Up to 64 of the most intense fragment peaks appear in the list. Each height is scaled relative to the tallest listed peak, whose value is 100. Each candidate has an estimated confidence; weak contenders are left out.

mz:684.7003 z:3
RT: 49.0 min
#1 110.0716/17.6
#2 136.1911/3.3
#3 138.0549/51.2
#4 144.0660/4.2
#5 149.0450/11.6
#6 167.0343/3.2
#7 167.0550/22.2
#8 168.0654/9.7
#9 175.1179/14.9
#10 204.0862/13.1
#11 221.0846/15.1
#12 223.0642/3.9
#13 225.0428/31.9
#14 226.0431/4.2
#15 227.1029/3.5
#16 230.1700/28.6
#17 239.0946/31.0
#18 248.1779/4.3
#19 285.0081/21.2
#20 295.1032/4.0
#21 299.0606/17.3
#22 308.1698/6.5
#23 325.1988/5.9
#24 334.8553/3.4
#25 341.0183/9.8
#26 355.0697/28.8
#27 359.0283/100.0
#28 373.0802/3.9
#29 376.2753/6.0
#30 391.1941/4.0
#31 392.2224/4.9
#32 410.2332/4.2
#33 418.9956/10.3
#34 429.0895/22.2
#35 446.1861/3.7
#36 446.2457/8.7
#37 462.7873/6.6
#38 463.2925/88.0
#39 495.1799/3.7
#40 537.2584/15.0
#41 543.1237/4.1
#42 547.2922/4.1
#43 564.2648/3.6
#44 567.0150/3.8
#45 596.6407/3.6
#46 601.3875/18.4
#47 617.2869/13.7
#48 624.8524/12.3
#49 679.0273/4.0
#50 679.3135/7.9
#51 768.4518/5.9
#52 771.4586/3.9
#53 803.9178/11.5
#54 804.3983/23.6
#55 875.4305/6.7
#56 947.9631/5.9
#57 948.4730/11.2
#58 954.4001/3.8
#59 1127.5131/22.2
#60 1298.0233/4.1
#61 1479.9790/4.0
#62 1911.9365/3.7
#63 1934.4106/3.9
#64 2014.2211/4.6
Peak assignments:
ion	m/z
y1	376.28
y4	601.39
y7^2	463.29
y10^2	624.85
y14^2	803.92
b2	446.25
b3	547.29
b6	804.40
b7	875.43
b9	1127.51
b9^2	564.26
p-NH3^3	679.03
int(PAR)	325.20
H immonium	110.07
cleaved tag	230.17
Putative peptide: [TMT6plex]-TDTAADAHDPARPGAK[TMT6plex] [fair]
Neutral mass: 2051.079 Da

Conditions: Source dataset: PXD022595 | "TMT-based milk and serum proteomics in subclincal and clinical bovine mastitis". Taxon: Bos taurus. BCA protein assay; 35 µg protein reduced (DTT), alkylated (IAA), acetone-precipitated, trypsin-digested; TMT sixplex labelling with pooled internal standard; DDA LC-MS/MS on Q Exactive. Sample conditions: material: serum. The digestion used trypsin. For these measurements the instrument was Q Exactive.